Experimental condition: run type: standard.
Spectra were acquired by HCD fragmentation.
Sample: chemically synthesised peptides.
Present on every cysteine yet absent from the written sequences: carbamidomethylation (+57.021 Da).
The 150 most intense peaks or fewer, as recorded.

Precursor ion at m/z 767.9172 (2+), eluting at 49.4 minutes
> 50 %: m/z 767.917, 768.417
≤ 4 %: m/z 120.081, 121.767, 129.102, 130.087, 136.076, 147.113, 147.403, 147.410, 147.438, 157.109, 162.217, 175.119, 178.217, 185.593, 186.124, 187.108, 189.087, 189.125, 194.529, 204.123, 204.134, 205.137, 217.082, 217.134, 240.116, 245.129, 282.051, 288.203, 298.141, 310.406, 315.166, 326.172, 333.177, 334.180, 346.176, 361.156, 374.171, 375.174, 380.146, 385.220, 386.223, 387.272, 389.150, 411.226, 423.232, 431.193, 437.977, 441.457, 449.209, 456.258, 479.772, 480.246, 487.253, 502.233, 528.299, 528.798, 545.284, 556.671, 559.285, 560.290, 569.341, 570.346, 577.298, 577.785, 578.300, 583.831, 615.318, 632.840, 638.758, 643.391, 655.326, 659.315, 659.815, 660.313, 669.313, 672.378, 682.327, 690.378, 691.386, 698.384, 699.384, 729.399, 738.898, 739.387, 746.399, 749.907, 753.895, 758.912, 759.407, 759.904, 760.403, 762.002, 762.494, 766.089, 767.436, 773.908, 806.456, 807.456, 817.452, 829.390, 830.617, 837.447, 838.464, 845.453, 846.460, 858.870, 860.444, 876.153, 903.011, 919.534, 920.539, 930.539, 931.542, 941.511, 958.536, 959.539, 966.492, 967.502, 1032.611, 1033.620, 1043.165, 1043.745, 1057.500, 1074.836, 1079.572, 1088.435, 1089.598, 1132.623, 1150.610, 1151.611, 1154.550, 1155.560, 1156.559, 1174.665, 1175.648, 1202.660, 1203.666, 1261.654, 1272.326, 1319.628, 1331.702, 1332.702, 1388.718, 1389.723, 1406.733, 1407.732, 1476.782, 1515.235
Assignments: 147.11: y1, 204.13: y2, 333.18: y3, 480.25: y4, 577.30: y5, 690.38: y6, 837.45: y7, 966.49: y8, 1079.57: y9, 1150.61: y10, 385.22: b3, 456.26: b4, 569.34: b5, 698.38: b6, 845.45: b7, 423.23: b7 2+, 958.54: b8, 479.77: b8 2+, 528.30: b9 2+, 1202.66: b10, 1331.70: b11, 1388.72: b12, 129.10: y1-H2O, 130.09: y1-NH3, 186.12: y2-H2O, 187.11: y2-NH3, 315.17: y3-H2O, 559.29: y5-H2O, 672.38: y6-H2O, 941.51: b8-NH3, 817.45: a7, 930.54: a8, 1174.67: a10, 758.91: precursor-H2O 2+, 759.41: precursor-NH3 2+, 767.92: precursor 2+, 217.13: internal PF-CO, 245.13: internal PF, 374.17: internal PFE, 431.19: internal PFEG, 487.25: internal EFLP, 120.08: imm. F, 205.14: y2 13C, 334.18: y3 13C, 375.17: internal PFE 13C, 386.22: b3 13C, 528.80: b9 2+ 13C, 560.29: y5-H2O 13C, 570.35: b5 13C, 578.30: y5 13C, 691.39: y6 13C, 699.38: b6 13C, 759.90: precursor-NH3 2+ 13C, 760.40: precursor-NH3 2+ 13C2, 768.42: precursor 2+ 13C, 846.46: b7 13C, 931.54: a8 13C, 959.54: b8 13C, 967.50: y8 13C, 1151.61: y10 13C, 1203.67: b10 13C, 1332.70: b11 13C, 1389.72: b12 13C
Suggested sequence: RIDALEFLPFEGK, 99%
PTMs: none
Chemical formula: C72H111N17O20
Error: +0.5 ppm
Intensity explained: 96%
Measured neutral mass: 1533.820 Da